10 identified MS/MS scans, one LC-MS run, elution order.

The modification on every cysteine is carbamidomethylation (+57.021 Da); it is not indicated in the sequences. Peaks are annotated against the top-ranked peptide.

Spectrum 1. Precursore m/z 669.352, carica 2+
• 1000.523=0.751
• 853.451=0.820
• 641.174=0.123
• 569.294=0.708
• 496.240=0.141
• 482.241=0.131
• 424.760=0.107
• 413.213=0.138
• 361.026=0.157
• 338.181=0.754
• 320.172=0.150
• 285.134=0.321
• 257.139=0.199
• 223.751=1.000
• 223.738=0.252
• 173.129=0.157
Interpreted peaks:
ion	m/z
y(3) +HEK	413.213
y(8)	853.451
y(9) +F	1000.523
y(10)++ +H	569.294
b(3) +TVH	338.181
b(3)-H2O	320.172
a(2)	173.129
internal HF-CO	257.139
internal HF	285.134
Best candidate: TVHFGKPSAHEK [probable, 90%]

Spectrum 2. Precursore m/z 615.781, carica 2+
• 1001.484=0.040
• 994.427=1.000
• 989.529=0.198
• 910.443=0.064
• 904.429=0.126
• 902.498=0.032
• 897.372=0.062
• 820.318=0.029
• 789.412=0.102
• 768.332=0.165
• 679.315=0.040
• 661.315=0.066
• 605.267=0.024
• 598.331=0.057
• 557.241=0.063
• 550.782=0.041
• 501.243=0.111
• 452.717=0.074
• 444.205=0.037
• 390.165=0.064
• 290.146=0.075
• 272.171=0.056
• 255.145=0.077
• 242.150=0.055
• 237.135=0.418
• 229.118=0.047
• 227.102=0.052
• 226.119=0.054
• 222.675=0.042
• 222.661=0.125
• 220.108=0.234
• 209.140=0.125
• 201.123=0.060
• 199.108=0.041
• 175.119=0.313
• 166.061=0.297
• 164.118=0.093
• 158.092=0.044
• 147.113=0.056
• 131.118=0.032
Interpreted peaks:
ion	m/z
y(1) +R	175.119
y(2) +D	290.146
y(4) +WE	605.267
y(5) +Y	768.332
y(6) +E	897.372
y(7) +P	994.427
b(2) +VH	237.135
y(1)-NH3	158.092
y(8)-H2O++	557.241
a(2)	209.140
internal PE-CO	199.108
internal PE	227.102
internal PEY	390.165
internal PEYWED	820.318
Best candidate: VHPEYWEDR [confident, 99%]

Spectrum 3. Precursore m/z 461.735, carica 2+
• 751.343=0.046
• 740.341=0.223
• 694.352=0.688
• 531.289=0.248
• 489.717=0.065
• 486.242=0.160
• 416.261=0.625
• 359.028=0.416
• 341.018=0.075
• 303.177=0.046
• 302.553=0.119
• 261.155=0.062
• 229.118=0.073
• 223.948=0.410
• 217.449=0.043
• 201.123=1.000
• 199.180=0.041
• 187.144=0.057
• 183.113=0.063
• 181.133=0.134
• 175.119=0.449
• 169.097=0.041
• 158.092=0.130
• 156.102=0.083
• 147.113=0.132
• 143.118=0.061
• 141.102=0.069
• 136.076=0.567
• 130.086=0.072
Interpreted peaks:
ion	m/z
y(1) +R	175.119
y(3) +GA	303.177
y(4) +L	416.261
y(5) +D	531.289
y(6) +Y	694.352
b(2) +DI	229.118
y(1)-NH3	158.092
a(2)	201.123
imm. Y	136.076
Best candidate: DIYDLGAR [confident, 99%]

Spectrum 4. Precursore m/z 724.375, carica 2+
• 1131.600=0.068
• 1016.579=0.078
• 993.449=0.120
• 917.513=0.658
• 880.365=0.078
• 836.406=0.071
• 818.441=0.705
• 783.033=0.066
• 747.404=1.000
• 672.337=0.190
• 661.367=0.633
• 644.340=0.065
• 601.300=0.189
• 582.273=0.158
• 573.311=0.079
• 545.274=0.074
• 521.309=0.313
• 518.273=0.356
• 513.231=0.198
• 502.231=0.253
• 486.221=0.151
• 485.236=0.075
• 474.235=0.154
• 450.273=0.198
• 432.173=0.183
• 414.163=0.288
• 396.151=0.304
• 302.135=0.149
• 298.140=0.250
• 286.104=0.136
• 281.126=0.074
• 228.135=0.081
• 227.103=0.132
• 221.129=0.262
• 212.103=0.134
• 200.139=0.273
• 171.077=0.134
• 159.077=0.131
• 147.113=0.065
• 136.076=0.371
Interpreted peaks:
ion	m/z
y(1) +K	147.113
y(4) +GFV	450.273
y(5) +A	521.309
y(7) +PE	747.404
y(8) +A	818.441
y(9) +V	917.513
y(10) +V	1016.579
y(11) +D	1131.600
b(5)	432.173
b(3)-H2O	212.103
b(5)-H2O	414.163
b(6)-H2O	513.231
internal GT	159.077
internal PE	227.103
internal APE	298.140
internal SDV	302.135
internal PEAGF	502.231
internal PEAGFV	601.300
Best candidate: AGTSDVVAPEAGFVK [confident, 99%]

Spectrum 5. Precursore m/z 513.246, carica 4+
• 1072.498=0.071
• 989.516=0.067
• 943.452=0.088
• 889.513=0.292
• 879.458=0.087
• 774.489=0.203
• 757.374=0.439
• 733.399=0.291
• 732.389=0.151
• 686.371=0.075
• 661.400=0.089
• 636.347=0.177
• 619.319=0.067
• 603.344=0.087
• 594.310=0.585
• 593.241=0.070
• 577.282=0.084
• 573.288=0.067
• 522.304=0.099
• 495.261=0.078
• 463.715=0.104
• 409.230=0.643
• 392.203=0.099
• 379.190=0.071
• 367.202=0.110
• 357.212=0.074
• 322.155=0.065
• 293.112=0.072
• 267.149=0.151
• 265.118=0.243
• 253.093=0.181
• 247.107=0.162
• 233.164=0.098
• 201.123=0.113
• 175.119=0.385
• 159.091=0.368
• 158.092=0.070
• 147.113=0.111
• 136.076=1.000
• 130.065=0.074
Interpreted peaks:
ion	m/z
y(1) +R	175.119
y(3) +PH	409.230
y(5) +GQ	594.310
y(6) +Y	757.374
y(6)++	379.190
y(7) +W	943.452
y(8) +E	1072.498
b(3) +LKD	357.212
b(6) +ISE	686.371
y(1)-NH3	158.092
y(3)-NH3	392.203
y(5)-NH3	577.282
y(7)-NH3++	463.715
internal IS	201.123
internal EY-CO	265.118
internal EY	293.112
imm. Y	136.076
imm. W	159.091
Best candidate: LKDISEYEEWYGQPHR [confident, 99%]

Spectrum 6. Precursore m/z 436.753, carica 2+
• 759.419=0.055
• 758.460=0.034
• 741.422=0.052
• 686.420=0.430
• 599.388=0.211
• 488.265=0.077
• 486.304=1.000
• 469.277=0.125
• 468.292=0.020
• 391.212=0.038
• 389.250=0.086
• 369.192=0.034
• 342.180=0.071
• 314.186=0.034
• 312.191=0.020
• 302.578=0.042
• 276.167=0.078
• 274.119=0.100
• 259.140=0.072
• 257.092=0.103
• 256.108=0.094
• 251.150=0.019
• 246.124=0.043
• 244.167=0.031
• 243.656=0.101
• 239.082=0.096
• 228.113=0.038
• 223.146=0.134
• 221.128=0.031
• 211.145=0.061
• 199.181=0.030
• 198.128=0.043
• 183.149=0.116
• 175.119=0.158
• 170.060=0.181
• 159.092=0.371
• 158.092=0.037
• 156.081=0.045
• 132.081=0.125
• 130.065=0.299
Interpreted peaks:
ion	m/z
y(1) +R	175.119
y(2) +T	276.167
y(3) +I	389.250
y(4) +P	486.304
y(4)++	243.656
y(5) +I	599.388
y(6) +S	686.420
b(2) +WS	274.119
y(1)-NH3	158.092
y(2)-NH3	259.140
y(4)-H2O	468.292
y(4)-NH3	469.277
b(2)-H2O	256.108
b(3)-H2O	369.192
a(2)	246.124
internal IP-CO	183.149
internal IP	211.145
internal PIT	312.191
imm. W	159.092
Best candidate: WSIPITR [confident, 99%]

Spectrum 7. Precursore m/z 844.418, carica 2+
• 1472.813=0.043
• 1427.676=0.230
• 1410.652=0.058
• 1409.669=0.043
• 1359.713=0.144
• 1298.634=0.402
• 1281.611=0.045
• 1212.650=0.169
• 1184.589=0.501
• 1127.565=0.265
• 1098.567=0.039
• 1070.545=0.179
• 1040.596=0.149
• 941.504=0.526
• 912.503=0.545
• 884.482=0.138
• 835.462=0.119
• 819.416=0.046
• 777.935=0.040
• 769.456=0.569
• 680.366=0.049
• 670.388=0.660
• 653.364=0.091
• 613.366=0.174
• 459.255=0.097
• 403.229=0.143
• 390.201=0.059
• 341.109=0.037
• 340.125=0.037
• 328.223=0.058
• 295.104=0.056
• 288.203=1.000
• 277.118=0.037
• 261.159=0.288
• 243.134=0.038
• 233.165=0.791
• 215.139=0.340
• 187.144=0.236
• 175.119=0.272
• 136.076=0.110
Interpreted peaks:
ion	m/z
y(1) +R	175.119
y(2) +L	288.203
y(3) +D	403.229
y(5) +PI	613.366
y(6) +G	670.388
y(7) +V	769.456
y(8) +D	884.482
y(9) +G	941.504
y(10) +E	1070.545
y(11) +G	1127.565
y(12) +G	1184.589
y(13) +N	1298.634
y(14) +E	1427.676
b(2) +FL	261.159
b(3) +E	390.201
y(6)-NH3	653.364
y(13)-NH3	1281.611
y(14)-H2O	1409.669
y(14)-NH3	1410.652
a(2)	233.165
internal LE-CO	215.139
internal LE	243.134
Best candidate: FLENGGEGDVGPIDLR [confident, 99%]

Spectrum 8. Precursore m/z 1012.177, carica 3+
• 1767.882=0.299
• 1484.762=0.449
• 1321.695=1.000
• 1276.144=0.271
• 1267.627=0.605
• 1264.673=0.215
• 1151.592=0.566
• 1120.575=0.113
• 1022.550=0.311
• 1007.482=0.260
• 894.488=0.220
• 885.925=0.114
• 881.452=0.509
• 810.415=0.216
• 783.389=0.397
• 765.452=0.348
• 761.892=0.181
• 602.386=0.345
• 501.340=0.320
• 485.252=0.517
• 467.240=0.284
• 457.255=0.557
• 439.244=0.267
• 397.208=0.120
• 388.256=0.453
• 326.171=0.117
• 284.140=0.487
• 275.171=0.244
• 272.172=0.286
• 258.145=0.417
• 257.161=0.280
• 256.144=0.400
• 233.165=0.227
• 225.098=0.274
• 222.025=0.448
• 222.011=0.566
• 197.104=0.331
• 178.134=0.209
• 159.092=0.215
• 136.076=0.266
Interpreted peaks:
ion	m/z
y(2) +QK	275.171
y(3) +L	388.256
y(4) +L	501.340
y(5) +T	602.386
y(6) +Y	765.452
y(7) +E	894.488
y(8) +Q	1022.550
y(9) +E	1151.592
y(10) +I	1264.673
y(11) +G	1321.695
y(12) +Y	1484.762
y(14) +PW	1767.882
b(4)	485.252
b(7) +PEV	810.415
b(8) +A	881.452
b(11) +KEE	1267.627
b(15)++	885.925
y(2)-H2O	257.161
y(2)-NH3	258.145
b(4)-H2O	467.240
b(10)-H2O	1120.575
a(2)	233.165
a(4)	457.255
internal SH-CO	197.104
internal SH	225.098
internal PW-CO	256.144
internal PW	284.140
internal PEV	326.171
internal PEVA	397.208
imm. Y	136.076
imm. W	159.092
Best candidate: IFSHPEVAKEEPWYGIEQEYTLLQK [confident, 99%]

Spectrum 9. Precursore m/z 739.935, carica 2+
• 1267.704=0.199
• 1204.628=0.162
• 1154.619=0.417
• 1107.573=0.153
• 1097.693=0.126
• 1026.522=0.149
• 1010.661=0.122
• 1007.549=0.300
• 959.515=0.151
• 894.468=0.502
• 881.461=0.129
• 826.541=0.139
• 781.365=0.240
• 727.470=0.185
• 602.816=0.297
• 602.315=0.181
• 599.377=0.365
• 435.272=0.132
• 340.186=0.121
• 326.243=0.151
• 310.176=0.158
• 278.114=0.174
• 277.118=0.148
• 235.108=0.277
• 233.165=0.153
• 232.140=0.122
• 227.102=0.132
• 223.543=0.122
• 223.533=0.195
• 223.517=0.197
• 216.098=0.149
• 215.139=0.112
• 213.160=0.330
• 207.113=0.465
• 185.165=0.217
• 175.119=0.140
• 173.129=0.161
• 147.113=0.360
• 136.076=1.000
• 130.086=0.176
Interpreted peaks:
ion	m/z
y(1) +K	147.113
y(5)	599.377
y(6) +K	727.470
y(7) +V	826.541
y(9) +AI	1010.661
y(10) +S	1097.693
b(2) +SF	235.108
y(1)-NH3	130.086
a(2)	207.113
internal PEL	340.186
Best candidate: SFFSAIVKPELLK [confident, 99%]

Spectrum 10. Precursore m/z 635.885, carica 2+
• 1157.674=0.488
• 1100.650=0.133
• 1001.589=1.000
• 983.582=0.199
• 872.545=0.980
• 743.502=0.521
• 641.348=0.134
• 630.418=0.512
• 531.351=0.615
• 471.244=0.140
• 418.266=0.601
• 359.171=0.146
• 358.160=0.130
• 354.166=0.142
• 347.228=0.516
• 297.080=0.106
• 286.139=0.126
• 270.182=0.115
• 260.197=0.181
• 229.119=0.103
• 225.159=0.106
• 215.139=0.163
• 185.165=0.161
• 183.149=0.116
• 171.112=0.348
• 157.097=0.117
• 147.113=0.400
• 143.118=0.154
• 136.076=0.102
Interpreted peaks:
ion	m/z
y(1) +K	147.113
y(2) +L	260.197
y(3) +S	347.228
y(4) +A	418.266
y(5) +L	531.351
y(6) +V	630.418
y(7) +L	743.502
y(8) +E	872.545
y(9) +E	1001.589
y(10) +V	1100.650
y(11) +G	1157.674
b(2) +LG	171.112
b(3) +V	270.182
b(6) +EEL	641.348
y(9)-H2O	983.582
a(2)	143.118
internal GV	157.097
internal VE	229.119
internal GVE	286.139
internal VEE	358.160
internal VEEL	471.244
Best candidate: LGVEELVLASLK [confident, 99%]

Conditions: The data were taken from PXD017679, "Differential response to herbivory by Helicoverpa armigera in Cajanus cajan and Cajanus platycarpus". The sample was prepared from Cajanus cajan. Sample details: material: leaf. The digestion used trypsin. The mass spectrometer was Q Exactive HF.